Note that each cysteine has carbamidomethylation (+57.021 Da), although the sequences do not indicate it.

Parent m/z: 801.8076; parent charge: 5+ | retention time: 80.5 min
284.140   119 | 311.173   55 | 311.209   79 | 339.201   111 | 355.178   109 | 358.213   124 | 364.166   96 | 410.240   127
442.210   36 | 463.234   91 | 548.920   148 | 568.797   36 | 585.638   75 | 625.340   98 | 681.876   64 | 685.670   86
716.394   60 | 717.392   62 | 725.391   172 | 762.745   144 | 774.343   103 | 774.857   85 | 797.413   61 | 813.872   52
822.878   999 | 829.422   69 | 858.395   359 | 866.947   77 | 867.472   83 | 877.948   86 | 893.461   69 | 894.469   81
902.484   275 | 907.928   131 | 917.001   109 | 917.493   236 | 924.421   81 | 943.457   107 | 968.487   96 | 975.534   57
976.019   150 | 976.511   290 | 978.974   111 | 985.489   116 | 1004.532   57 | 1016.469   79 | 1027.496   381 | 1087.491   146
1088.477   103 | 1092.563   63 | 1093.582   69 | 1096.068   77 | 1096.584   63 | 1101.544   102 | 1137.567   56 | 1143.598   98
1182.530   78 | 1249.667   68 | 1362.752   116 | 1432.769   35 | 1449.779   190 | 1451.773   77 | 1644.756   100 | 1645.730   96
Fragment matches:
m/z 284.14: internal-PW
m/z 339.20: internal-PAAV
m/z 355.18: internal-PWA
m/z 358.21: b3
m/z 364.17: y3
m/z 410.24: internal-PAAVA
m/z 442.21: internal-SPWA
m/z 463.23: y4
m/z 548.92: y15³⁺
m/z 568.80: b11²⁺
m/z 625.34: b12²⁺
m/z 681.88: b13²⁺
m/z 716.39: b14-H2O²⁺
m/z 725.39: b14²⁺
m/z 774.34: y14²⁺
m/z 813.87: y15-H2O²⁺
m/z 822.88: y15²⁺
m/z 858.40: y16²⁺
m/z 866.95: b16²⁺
m/z 893.46: b17-H2O²⁺
m/z 894.47: b8
m/z 902.48: b17²⁺
m/z 907.93: y17²⁺
m/z 943.46: y18²⁺
m/z 976.02: b18²⁺
m/z 978.97: y19²⁺
m/z 1004.53: b10-H2O
m/z 1027.50: y20²⁺
m/z 1249.67: b12
m/z 1362.75: b13
m/z 1432.77: b14-NH3
m/z 1449.78: b14
m/z 1644.76: y15
ID: PFLPGREPGANLLSPWAFPAAVAPPAGRPETTCDVCGK picked at isotope +1
How sure: probable
Calculated mass: 4002.9873 Da | Share of listed intensity explained: 62% | Cleavages seen: 17 of 37 | Measured neutral mass: 4004.002 Da (M+1 peak) | Order not fixed by the main ion series: P1-L3, P4-P8, G9-N11, P15-W16, P25-D34, C36-K38

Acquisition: Sampled organism(s): Homo sapiens. Protein digestion was performed with trypsin. Note that fragmentation was by HCD.